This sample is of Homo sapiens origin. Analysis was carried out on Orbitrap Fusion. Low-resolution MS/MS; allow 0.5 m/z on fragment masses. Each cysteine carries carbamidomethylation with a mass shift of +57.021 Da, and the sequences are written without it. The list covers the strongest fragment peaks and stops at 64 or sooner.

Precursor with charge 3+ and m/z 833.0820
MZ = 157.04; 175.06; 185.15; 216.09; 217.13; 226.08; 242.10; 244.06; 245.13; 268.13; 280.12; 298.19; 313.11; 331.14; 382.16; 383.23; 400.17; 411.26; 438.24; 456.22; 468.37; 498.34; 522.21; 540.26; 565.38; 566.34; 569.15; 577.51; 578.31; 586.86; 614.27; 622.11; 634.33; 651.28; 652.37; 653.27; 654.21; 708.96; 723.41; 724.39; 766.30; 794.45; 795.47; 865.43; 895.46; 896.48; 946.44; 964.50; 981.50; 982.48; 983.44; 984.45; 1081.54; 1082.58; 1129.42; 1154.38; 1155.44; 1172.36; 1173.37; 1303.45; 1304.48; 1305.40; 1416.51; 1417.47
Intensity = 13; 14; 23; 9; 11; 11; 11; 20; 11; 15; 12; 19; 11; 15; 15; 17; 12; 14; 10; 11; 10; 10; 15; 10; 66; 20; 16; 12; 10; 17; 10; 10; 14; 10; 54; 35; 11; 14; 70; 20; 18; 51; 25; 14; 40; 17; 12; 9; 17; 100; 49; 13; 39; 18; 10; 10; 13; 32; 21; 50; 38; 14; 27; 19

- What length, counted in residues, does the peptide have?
  Peptide length = 25 residues.

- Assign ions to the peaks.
  y_2 268.13; y_4 468.37; y_5 565.38; y_6 652.37; y_7 723.41; y_8 794.45; y_9 895.46; y_10 982.48; y_11 1081.54; b_2 175.06; b_7 651.28; b_12^2+ 586.86; b_13 1303.45; b_14 1416.51; b_14^2+ 708.96; y_6-H2O 634.33; y_10-H2O 964.50; b_2-H2O 157.04; b_3-H2O 244.06; b_4-H2O 331.14; b_12-H2O 1154.38; b_12 or b_24^2+ 1172.36; y_5 13C 566.34; y_7 13C 724.39; y_8 13C 795.47; y_9 13C 896.48; y_10 13C 983.44; y_11 13C 1082.58; b_13 13C 1304.48; b_14 13C 1417.47

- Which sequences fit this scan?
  {"SSSSSSQPEHSAMLVSTAASPSLIK[Label:13C(6)15N(2)]": "99%"}

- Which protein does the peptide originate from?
  Lamina-associated polypeptide 2, isoform alpha (TMPO, P42166), residues 291 to 315.